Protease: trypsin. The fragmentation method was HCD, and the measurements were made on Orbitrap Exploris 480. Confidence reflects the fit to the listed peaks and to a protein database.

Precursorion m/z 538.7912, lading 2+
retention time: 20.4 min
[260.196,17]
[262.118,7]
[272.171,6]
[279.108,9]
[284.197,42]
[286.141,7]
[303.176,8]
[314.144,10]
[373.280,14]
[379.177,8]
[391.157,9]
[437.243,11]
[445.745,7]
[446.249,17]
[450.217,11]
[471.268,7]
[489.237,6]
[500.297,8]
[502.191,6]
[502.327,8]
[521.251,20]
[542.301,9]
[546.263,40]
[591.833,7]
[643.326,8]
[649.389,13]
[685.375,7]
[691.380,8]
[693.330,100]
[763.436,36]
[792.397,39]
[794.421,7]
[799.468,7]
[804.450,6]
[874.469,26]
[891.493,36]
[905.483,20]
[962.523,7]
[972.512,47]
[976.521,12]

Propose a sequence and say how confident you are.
{"NAQNFELLK": "99%"}

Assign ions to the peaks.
{"y6": 763.436, "y7": 891.493, "y7-NH3": 874.469, "y2": 260.196, "y7++": 446.249, "y3": 373.280, "y5": 649.389, "y7-H2O++": 437.243, "b3": 314.144, "y4": 502.327, "y8": 962.523}
Likely also present: VALVFGGEQR [z=2] - b3 284.197, y2 303.176, y4 489.237, y5 546.263, y6 693.330, y7 792.397, y8 905.483, y9 976.521